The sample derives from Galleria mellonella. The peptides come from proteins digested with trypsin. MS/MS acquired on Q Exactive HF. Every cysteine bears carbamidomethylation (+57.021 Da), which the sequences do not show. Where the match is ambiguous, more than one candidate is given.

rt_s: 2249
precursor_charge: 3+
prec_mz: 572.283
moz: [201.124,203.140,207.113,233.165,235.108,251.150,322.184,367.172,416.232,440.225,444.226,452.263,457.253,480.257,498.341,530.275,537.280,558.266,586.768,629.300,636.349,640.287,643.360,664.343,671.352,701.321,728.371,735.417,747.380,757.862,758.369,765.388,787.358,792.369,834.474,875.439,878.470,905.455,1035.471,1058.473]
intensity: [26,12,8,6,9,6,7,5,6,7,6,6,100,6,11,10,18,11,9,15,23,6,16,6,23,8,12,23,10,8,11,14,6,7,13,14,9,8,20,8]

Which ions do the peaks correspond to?
b2 = 201.124, internal SAAH = 367.172, y4-NH3 = 440.225, y4 = 457.253, y10 2+ = 586.768, y6 = 629.300, y13 2+ = 701.321, y7 = 728.371, y14 2+ = 757.862, y14 2+ M+1 = 758.369, y8 = 875.439, y9 = 1035.471

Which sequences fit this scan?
{"SILSAAHCFVGDPANR": 0.99}

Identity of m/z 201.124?
At m/z 201.124: b2, corresponding to the first 2 residues (SI), charge 1+.

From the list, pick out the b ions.
b2.